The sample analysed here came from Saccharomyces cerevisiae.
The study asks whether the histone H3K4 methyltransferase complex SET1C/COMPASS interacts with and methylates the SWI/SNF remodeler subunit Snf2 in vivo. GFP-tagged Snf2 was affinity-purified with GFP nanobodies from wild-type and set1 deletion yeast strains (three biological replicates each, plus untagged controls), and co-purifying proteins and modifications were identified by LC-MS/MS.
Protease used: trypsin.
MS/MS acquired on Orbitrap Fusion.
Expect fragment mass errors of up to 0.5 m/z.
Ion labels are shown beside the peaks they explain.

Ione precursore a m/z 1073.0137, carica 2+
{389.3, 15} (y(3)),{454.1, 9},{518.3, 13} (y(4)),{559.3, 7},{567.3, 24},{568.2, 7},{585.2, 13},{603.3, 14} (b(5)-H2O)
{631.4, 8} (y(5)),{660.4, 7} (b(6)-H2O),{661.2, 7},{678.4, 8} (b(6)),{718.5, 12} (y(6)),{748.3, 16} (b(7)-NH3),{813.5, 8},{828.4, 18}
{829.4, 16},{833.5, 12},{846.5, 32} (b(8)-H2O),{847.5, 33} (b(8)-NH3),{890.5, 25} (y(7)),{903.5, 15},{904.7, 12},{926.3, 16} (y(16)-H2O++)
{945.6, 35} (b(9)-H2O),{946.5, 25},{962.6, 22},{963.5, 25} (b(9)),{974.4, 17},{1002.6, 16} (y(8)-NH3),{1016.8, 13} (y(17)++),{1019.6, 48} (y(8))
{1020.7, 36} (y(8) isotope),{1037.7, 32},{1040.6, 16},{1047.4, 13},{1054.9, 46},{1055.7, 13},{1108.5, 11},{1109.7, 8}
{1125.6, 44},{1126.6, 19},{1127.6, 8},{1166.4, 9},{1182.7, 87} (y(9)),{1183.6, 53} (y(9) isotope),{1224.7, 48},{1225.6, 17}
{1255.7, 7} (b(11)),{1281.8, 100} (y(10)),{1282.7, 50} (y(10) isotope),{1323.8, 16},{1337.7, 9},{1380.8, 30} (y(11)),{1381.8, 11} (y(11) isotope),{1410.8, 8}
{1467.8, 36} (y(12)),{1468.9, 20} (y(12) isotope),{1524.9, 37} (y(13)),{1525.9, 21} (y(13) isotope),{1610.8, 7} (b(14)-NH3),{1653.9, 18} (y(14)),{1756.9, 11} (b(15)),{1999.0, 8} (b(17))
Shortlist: {"IYNTEGSVVYED(cam)SLELEK": "70%", "anything else": "30%"}
Neutral mass: 2144.013 Da